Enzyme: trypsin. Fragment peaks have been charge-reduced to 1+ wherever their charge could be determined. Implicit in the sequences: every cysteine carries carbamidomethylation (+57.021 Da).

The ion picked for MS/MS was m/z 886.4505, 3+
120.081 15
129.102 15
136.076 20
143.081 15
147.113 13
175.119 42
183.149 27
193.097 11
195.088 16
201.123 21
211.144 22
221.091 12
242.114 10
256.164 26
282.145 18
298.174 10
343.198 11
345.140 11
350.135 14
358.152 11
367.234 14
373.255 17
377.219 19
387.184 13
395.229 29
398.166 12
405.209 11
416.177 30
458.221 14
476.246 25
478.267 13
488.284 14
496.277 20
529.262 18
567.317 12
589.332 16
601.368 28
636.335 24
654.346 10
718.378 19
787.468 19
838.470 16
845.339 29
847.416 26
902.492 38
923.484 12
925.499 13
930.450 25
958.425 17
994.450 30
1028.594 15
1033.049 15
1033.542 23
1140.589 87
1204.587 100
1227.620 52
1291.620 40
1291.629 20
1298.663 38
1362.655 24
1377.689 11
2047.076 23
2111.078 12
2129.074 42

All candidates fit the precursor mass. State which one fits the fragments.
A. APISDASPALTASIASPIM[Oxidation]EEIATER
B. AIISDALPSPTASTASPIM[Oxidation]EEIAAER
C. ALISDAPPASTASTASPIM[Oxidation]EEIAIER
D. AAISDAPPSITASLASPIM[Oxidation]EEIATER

D. Counting the matched b and y ions gives 11 for A, 1 for B, 4 for C and 17 for D.

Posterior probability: 0.99
Explained peaks:
| m/z | ion |
|---|---|
| 143.081 | b2 |
| 175.119 | y1 |
| 256.164 | b3 |
| 282.145 | int(PPS) |
| 298.174 | int(PSI) |
| 343.198 | b4 |
| 395.229 | int(PPSI) |
| 405.209 | y3 |
| 458.221 | b5 |
| 476.246 | y4 |
| 496.277 | int(PPSIT) |
| 529.262 | b6 |
| 567.317 | int(PPSITA) |
| 589.332 | y5 |
| 718.378 | y6 |
| 847.416 | y7 |
| 923.484 | b10 |
| 930.450 | y8-CH4SO |
| 994.450 | y8 |
| 1140.589 | y10-CH4SO |
| 1204.587 | y10 |
| 1227.620 | y11-CH4SO |
| 1291.620 | y11 |
| 1298.663 | y12-CH4SO |
| 1362.655 | y12 |
| 2111.078 | y20-H2O |
| 2129.074 | y20 |